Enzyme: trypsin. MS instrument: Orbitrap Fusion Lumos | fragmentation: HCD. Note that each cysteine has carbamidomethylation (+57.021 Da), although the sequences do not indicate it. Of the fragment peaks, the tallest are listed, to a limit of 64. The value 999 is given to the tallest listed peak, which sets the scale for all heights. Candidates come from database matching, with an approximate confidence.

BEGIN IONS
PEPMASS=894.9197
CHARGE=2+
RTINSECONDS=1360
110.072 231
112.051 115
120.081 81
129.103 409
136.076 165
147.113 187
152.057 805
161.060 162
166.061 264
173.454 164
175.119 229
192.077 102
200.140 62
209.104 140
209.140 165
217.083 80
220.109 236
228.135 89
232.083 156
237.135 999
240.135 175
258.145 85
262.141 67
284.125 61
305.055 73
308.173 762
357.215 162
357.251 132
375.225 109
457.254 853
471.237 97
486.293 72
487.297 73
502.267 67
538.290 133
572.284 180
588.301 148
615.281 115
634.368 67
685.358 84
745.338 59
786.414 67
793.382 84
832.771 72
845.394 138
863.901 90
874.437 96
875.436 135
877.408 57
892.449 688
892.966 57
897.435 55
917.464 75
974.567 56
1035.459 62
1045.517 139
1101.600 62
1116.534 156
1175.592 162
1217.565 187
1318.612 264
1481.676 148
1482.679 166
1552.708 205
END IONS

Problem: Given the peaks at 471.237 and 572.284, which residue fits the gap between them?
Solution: Taking the difference yields 101.047, in agreement with threonine (T), residue mass 101.048.

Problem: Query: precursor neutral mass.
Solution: 1787.825 Da, where the mass equals 2 times (m/z − 1.00728).

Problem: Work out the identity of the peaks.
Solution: 175.119 (y1); 457.254 (y4); 786.414 (y7); 917.464 (y8); 1045.517 (y9); 1318.612 (y12); 1481.676 (y13); 1552.708 (y14); 845.394 (y15++); 237.135 (b2); 308.173 (b3); 471.237 (b4); 572.284 (b5); 1217.565 (b11); 209.140 (a2); 209.104 (internal HA); 110.072 (H immonium); 136.076 (Y immonium); 1482.679 (y13 iso1)

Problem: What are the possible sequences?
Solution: VHAYTGDQMTLDGPQR
Posterior probability: 0.99
Competing matches: n/a

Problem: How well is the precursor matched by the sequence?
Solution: theoretical_mz=894.9203; error=-0.7 ppm.

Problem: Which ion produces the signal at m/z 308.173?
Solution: m/z 308.173: b3, the first 3 residues (VHA), charge 1+.

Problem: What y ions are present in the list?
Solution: y1, y4, y7, y8, y9, y12, y13, y14 and y15.

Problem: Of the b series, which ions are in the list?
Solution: b2, b3, b4, b5 and b11.